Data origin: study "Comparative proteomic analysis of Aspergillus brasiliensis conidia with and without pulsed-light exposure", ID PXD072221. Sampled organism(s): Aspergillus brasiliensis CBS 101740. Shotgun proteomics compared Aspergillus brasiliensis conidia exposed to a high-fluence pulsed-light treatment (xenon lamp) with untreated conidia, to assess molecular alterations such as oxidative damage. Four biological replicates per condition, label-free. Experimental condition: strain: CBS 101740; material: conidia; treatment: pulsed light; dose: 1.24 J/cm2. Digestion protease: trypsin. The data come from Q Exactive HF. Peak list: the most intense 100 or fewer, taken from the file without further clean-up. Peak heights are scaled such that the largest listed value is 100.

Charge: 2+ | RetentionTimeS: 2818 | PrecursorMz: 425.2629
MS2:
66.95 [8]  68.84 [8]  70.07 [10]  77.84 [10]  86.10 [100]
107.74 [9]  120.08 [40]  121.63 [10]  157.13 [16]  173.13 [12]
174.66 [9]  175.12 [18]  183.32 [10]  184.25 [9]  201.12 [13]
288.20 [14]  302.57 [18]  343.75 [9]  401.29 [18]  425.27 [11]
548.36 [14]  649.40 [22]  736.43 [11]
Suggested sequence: LSTFIIR (confident)
Modifications: none
Chemical formula: C40H68N10O10
Mass error: -0.9 ppm
Matched intensity: 65%
Backbone bonds with an ion: 6 of 6
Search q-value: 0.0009
From protein: W2 domain-containing protein (ASPBRDRAFT_136036, A0A1L9U6M1)
Location: 136-142
Measured neutral mass: 848.511 Da
Interpreted peaks: 86.10 [immonium L/I], 120.08 [immonium F], 649.40 [y5], 401.29 [y3], 175.12 [y1], 548.36 [y4], 288.20 [y2], 201.12 [b2], 173.13 [a2], 736.43 [y6]